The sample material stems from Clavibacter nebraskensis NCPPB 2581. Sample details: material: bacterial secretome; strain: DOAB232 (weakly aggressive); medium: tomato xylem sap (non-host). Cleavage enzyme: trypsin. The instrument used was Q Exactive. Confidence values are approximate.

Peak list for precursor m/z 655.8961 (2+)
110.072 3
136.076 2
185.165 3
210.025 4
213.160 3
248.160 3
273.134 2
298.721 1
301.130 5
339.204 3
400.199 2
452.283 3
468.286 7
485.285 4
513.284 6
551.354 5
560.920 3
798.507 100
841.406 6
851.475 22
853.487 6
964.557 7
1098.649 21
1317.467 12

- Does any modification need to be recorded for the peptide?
  Negative.

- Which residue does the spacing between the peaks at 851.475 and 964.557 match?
  The gap equals 113.082 and corresponds to leucine or isoleucine (L/I), which has a residue mass of 113.084.

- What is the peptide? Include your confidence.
  IVYHPIQIVTK, 0.99

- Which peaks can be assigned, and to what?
  110.072 (H immonium); 136.076 (Y immonium); 185.165 (a2+); 213.160 (b2+); 248.160 (y2+); 273.134 (YH-CO internal); 301.130 (YH internal); 339.204 (PIQ internal); 400.199 (VYH internal); 452.283 (PIQI internal); 468.286 (y8++); 485.285 (a4+); 513.284 (b4+); 551.354 (PIQIV internal); 798.507 (y7+); 851.475 (b7+); 964.557 (b8+); 1098.649 (y9+)

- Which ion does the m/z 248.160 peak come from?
  The ion y2+ accounts for m/z 248.160: the last 2 residues (TK), charge 1+.

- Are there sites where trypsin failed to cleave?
  No site was missed.

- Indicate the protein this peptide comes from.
  Thioredoxin-like fold domain-containing protein (CMN_00570, A0AAI8ZGI9), residues 134 to 144.